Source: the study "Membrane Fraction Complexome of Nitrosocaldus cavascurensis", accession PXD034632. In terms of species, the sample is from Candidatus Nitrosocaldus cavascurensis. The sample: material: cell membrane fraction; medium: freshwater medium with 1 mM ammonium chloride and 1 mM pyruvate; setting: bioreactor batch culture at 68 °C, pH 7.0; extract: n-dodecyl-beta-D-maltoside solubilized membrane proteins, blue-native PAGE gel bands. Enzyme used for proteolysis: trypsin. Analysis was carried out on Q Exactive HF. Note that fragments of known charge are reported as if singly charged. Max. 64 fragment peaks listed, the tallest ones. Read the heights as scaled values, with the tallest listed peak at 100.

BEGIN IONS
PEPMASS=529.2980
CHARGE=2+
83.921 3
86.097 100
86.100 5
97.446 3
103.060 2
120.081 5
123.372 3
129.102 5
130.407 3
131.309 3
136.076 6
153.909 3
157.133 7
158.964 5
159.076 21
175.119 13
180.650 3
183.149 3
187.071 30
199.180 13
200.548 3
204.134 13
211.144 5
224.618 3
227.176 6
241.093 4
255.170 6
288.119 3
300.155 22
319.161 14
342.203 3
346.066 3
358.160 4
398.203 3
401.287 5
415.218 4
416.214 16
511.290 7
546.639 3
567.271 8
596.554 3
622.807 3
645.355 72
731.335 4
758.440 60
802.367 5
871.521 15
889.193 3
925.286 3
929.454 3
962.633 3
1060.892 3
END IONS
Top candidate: DALIDELIR
Estimated confidence: 99%
Precursor mass error: -0.1 ppm
Cleavages seen: 5 of 8
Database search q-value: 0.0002
Source protein: Fe-S oxidoreductase (NCAV_1372, A0A2K5ASA9)
Position in protein: 226-234
Protein's organism: Candidatus Nitrosocaldus
Peak assignments: imm L/I = 86.097; a2 = 159.076; y1 = 175.119; b2 = 187.071; int(LI-CO) = 199.180; int(LI) = 227.176; b3 = 300.155; int(LID) = 342.203; int(IDE) = 358.160; y3 = 401.287; y5 = 645.355; y6 = 758.440; y7 = 871.521